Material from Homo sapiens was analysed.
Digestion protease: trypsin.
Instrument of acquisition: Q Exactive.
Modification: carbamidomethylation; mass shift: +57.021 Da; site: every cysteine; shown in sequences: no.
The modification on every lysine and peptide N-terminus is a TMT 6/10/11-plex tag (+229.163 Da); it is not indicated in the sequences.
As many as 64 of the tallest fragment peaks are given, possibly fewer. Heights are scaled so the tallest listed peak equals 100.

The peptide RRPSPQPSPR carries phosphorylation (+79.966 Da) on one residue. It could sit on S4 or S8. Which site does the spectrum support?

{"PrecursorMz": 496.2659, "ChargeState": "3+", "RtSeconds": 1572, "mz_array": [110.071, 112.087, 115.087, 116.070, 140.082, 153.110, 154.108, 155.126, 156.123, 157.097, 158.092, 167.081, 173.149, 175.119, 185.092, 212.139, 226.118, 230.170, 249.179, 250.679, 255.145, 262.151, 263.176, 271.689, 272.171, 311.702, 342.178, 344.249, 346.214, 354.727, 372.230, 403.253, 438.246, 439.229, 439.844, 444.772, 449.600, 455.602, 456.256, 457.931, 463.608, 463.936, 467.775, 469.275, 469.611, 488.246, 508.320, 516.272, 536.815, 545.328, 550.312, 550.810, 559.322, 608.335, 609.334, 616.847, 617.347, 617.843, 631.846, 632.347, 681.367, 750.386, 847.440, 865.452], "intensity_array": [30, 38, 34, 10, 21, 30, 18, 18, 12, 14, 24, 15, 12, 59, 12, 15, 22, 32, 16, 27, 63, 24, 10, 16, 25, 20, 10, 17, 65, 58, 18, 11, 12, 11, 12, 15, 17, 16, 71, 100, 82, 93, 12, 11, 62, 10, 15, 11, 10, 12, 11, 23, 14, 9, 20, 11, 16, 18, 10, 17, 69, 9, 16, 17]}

The modification must be on S4, not on S8, to fit y4 at 456.256, b6^2 at 516.272 and y6 at 681.367. Site: S4. Peptide: RRPS[Phospho]PQPSPR.

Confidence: 99%
Fragment annotation:
  112.087 imm(R-17)
  158.092 y1-17
  175.119 y1
  230.170 intact tag
  255.145 y2-17
  263.176 b2-17^2
  271.689 b2^2
  272.171 y2
  311.702 b3-17^2
  342.178 y3-17
  354.727 b4-98^2
  403.253 b5-98^2
  438.246 y4-18
  439.229 y4-17
  456.256 y4
  463.608 precursor-98^3
  516.272 b6^2
  559.322 b8-98^2
  681.367 y6
  750.386 y7-98
  847.440 y8-98